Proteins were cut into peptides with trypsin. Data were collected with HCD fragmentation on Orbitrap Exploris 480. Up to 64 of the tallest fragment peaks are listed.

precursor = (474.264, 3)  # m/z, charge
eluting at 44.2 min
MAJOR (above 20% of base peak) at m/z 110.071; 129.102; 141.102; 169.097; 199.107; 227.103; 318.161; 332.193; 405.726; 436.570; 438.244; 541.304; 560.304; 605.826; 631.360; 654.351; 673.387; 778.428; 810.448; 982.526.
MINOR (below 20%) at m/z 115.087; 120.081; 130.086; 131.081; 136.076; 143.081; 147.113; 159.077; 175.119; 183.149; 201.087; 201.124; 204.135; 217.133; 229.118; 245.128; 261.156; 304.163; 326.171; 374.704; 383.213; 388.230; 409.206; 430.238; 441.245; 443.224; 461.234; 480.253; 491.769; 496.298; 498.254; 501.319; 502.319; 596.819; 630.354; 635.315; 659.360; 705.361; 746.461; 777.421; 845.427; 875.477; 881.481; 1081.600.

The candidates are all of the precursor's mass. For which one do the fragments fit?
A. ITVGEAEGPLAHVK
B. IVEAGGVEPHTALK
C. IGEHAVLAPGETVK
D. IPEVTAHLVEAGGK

D, which is IPEVTAHLVEAGGK. Matched fragment ions of the b and y series: 2 for A, 2 for B, 4 for C and 19 for D.

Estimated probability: 0.99
Matched peaks:
immonium H: 110.071
y1-H2O: 129.102
y1-NH3: 130.086
y3^2: 131.081
y1: 147.113
a2: 183.149
y2: 204.135
y3: 261.156
int PEV: 326.171
y4: 332.193
b7^2: 374.704
y8^2: 405.726
y13^3: 436.570
y9^2: 441.245
y5-H2O: 443.224
y5: 461.234
y10^2: 491.769
int PEVTA: 498.254
y11^2: 541.304
y6: 560.304
y12-H2O^2: 596.819
y12^2: 605.826
int PEVTAH: 635.315
y13^2: 654.351
y7: 673.387
y8: 810.448
y9: 881.481
y10: 982.526
y11: 1081.600